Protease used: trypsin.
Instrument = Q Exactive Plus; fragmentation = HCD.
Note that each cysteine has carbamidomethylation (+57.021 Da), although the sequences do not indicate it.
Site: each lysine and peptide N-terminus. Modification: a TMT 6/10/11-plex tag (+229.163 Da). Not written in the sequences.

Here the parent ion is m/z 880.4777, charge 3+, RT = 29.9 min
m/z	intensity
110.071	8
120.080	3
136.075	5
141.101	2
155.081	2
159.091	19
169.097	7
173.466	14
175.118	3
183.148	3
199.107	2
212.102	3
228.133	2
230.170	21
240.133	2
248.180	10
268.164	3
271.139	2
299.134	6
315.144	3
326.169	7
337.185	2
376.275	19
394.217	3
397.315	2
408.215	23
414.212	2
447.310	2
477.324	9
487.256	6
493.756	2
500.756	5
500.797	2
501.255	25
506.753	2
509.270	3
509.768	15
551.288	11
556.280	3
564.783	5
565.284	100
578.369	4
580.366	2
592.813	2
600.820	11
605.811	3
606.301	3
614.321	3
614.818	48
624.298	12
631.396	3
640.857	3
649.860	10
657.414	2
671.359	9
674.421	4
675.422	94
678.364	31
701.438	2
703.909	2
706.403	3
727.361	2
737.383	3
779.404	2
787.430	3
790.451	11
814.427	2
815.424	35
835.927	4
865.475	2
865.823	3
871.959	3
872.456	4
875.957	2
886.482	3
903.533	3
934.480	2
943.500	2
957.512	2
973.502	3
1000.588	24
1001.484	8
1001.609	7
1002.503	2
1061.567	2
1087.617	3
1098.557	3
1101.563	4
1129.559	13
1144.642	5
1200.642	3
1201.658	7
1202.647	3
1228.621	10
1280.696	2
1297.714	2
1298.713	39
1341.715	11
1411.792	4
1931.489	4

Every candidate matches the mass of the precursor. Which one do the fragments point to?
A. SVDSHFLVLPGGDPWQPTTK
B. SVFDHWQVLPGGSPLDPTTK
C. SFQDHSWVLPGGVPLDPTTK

B, sequence SVFDHWQVLPGGSPLDPTTK.

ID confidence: 99%
Identified fragments: 565.284 b7++, 675.422 y4, 614.818 b8++, 1298.713 y11, 815.424 b5, 678.364 b4, 501.255 b6++, 1000.588 y7, 408.215 b5++, 230.170 cleaved tag, 159.091 W immonium, 376.275 y1, 1129.559 b7, 790.451 y5, 1341.715 b9, 1228.621 b8, 649.860 y11++, 477.324 y2, 671.359 b9++, 110.071 H immonium, 1201.658 y10, 326.169 internal PLD, 299.134 internal PGGS, 1144.642 y9, 578.369 y3, 1411.792 y12, 1101.563 a7, 605.811 b8-H2O++, 606.301 b8-NH3++, 706.403 y12++, 509.270 internal PGGSPL, 556.280 b7-H2O++, 120.080 F immonium, 1200.642 a8, 315.144 internal WQ, 212.102 internal PGG, 640.857 y11-H2O++, 903.533 y6, 268.164 internal LPG, 787.430 a5, 1087.617 y8, 657.414 y4-H2O, 199.107 internal PT, 228.133 internal QV, 500.797 y7++, 155.081 internal PG, 1280.696 y11-H2O, 414.212 internal WQV